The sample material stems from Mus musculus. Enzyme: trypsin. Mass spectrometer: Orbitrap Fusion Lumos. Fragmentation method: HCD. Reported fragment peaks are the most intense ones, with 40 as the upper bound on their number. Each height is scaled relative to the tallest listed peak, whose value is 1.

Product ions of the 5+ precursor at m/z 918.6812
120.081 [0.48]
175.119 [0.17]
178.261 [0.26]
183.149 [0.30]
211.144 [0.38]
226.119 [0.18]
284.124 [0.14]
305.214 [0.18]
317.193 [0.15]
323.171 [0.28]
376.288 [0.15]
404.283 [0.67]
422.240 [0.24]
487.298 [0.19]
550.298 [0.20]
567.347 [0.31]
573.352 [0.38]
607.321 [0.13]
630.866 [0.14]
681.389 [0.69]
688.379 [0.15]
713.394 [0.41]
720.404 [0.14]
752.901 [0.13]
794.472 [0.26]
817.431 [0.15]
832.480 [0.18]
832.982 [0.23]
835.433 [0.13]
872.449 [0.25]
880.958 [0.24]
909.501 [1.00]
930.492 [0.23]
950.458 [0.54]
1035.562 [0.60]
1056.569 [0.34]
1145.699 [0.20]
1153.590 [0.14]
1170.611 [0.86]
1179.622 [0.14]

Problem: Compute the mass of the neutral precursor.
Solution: 4588.370 Da [(m/z − 1.00728) × 5].

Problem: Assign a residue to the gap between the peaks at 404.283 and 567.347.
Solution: Gap of 163.064 observed, consistent with residue mass 163.063 for tyrosine (Y).

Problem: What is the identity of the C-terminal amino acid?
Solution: Arginine (R)

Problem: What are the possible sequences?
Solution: [TMTpro]-VYNLDFNPPQVQGIDDITGEPLVQQEDDK[TMTpro]PEAVAAR (99%)

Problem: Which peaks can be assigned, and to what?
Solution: b5 909.50; b7 1170.61; b3 681.39; b1 404.28; y16++ 1035.56; imm. F 120.08; y7 713.39; internal-PL 211.14; y8++ 573.35; b6 1056.57; b2 567.35; internal-PL-CO 183.15; internal-PPQ 323.17; b4 794.47; y13-NH3++ 872.45; internal-PPQV 422.24; y13++ 880.96; y14++ 930.49; internal-PPQVQ 550.30; y8 1145.70; y5 487.30; internal-PQ 226.12; cleaved tag 305.21; y1 175.12; y10++ 688.38; y3 317.19; a1 376.29; y9++ 630.87; b7-NH3 1153.59; internal-GEP 284.12; y11++ 752.90; internal-PPQVQG 607.32